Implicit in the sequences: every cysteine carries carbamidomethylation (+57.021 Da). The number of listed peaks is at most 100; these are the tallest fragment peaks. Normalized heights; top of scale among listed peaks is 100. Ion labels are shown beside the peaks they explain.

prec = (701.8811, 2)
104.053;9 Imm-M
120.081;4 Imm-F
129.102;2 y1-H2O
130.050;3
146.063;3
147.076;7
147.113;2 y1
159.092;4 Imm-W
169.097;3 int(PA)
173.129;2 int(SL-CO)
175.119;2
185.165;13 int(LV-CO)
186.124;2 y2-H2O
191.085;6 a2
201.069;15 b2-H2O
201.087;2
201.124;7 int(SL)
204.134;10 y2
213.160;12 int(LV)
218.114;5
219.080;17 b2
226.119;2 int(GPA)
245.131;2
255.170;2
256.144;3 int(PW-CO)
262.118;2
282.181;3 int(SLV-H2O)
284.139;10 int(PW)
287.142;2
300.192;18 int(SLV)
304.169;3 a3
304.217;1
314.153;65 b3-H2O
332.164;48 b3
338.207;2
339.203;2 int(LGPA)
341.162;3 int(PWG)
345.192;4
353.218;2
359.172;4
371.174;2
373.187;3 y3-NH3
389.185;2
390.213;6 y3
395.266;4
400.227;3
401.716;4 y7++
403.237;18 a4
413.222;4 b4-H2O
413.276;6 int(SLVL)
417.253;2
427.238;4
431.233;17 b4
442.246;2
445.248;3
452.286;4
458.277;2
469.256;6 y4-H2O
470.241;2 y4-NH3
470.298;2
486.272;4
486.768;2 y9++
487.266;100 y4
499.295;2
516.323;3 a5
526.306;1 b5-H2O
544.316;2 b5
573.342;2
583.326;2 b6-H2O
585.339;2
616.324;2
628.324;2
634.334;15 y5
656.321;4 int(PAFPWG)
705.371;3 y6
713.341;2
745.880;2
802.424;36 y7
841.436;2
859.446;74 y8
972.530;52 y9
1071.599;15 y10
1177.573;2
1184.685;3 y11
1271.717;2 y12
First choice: MSLVLGPAFPWGK
Confidence in the match: almost certain, 99%
Precursor error: -0.2 ppm
Intensity explained: 87%
Order not fixed by the main ion series: none

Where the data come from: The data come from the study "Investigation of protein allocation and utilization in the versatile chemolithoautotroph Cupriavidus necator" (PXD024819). The sample was sourced from Cupriavidus necator H16. Proteolysis: trypsin. Mass spectrometer Q Exactive HF, fragmentation HCD.